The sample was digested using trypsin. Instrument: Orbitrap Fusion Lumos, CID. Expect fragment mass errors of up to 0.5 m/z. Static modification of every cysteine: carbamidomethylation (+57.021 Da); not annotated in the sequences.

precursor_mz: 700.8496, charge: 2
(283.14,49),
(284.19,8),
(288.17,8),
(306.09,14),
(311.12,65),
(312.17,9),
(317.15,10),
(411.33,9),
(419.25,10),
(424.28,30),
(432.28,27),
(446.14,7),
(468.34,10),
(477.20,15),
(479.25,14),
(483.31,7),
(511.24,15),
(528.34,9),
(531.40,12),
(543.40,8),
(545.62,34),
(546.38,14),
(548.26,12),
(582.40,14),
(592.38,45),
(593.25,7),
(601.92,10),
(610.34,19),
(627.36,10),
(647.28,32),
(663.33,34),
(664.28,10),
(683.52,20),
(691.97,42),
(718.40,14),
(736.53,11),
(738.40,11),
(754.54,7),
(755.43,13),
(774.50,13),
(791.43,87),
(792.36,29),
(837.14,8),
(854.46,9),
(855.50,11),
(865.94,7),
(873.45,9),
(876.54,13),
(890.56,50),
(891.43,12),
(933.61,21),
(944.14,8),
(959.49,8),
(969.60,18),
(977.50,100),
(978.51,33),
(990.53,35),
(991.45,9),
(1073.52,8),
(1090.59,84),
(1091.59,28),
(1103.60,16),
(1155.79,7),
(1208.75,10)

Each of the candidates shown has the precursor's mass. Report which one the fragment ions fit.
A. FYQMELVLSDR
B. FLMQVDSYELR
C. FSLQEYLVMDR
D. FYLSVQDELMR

Choice D, FYLSVQDELMR.

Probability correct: 0.99
Interpreted peaks:
| m/z | ion |
|---|---|
| 283.14 | a2 |
| 288.17 | y2-H2O |
| 306.09 | y2 |
| 311.12 | b2 |
| 419.25 | y3 |
| 424.28 | b3 |
| 483.31 | a4 |
| 511.24 | b4 |
| 545.62 | y9++ |
| 548.26 | y4 |
| 582.40 | a5 |
| 592.38 | b5-H2O |
| 593.25 | b5-H2O isotope |
| 610.34 | b5 |
| 627.36 | y10++ |
| 663.33 | y5 |
| 664.28 | y5 isotope |
| 691.97 | p-H2O++ |
| 738.40 | b6 |
| 791.43 | y6 |
| 792.36 | y6 isotope |
| 873.45 | y7-NH3 |
| 890.56 | y7 |
| 891.43 | y7 isotope |
| 959.49 | y8-H2O |
| 977.50 | y8 |
| 978.51 | y8 isotope |
| 1073.52 | y9-NH3 |
| 1090.59 | y9 |
| 1091.59 | y9 isotope |